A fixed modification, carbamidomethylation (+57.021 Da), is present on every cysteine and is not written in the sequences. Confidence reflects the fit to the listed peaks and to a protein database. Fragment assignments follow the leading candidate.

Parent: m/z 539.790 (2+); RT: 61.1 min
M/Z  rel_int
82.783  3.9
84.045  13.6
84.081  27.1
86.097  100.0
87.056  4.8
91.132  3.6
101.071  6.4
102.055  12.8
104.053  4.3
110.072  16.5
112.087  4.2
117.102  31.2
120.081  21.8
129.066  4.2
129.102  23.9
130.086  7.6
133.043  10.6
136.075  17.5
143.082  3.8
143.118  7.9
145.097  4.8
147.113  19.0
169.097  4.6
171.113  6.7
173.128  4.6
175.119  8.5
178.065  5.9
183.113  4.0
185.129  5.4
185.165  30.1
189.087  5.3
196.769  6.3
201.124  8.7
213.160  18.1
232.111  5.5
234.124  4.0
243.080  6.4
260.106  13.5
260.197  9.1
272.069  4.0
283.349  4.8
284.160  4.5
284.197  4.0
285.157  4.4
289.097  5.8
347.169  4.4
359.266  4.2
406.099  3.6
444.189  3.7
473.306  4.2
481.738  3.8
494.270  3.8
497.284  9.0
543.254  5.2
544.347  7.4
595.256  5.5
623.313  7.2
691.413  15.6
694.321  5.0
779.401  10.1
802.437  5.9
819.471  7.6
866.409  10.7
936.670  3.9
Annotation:
| m/z | ion |
|---|---|
| 147.113 | y1 +K |
| 260.197 | y2 +L |
| 359.266 | y3 +V |
| 473.306 | y4 +N |
| 544.347 | y5 +A |
| 691.413 | y6 +F |
| 819.471 | y7 +Q |
| 260.106 | b2 +VC |
| 129.102 | y1-H2O |
| 130.086 | y1-NH3 |
| 481.738 | y8-NH3^2 |
| 232.111 | a2 |
| 285.157 | ANV internal |
| 347.169 | QFA internal |
| 84.045 | Imm-Q-NH3 |
| 84.081 | Imm-K-NH3 |
| 86.097 | Imm-L/I |
| 87.056 | Imm-N |
| 101.071 | Imm-Q |
| 120.081 | Imm-F |
| 133.043 | Imm-C(cam) |
First choice: VCQFANVLK
Certainty: confident
Molecular formula: C48H79N13O13S; Theoretical neutral mass: 1077.5641 Da; Share of listed intensity explained: 49%; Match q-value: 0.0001; From protein: Propionate--CoA ligase (acss2, A0A8C4ETP5); Precursor neutral mass: 1077.565 Da

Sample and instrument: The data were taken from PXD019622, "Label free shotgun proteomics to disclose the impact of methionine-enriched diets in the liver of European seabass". This sample is of Dicentrarchus labrax origin. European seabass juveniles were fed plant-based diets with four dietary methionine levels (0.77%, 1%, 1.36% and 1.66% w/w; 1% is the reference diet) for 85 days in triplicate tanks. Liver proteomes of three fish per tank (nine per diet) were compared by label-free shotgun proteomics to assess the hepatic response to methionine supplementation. Sample conditions: material: liver; time: 85 days of feeding. Proteolysis was carried out with trypsin. Instrument used: Q Exactive.